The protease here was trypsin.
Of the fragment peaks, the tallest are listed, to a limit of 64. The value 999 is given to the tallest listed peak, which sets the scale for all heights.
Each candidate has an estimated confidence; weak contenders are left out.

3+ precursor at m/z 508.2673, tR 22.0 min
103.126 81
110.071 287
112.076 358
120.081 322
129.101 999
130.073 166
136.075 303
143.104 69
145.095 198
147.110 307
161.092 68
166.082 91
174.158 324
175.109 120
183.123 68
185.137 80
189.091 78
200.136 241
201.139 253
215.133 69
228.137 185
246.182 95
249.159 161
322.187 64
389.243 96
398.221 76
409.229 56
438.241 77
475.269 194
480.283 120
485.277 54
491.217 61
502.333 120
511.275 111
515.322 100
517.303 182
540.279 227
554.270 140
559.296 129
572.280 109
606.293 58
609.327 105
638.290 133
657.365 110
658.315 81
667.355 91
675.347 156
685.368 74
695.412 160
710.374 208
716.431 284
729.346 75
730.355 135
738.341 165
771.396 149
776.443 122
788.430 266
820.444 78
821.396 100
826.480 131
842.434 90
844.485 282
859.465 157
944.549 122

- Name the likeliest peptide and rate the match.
  IFHSSLQTESFVK
Confidence: firm

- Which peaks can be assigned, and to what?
  110.071 imm H; 120.081 imm F; 246.182 y2; 398.221 b3; 480.283 y4; 554.270 b5-H2O; 572.280 b5; 609.327 y5; 667.355 b6-H2O; 685.368 b6; 710.374 y6

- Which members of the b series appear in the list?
  b3, b5 and b6.

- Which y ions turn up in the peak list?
  y2, y4, y5 and y6.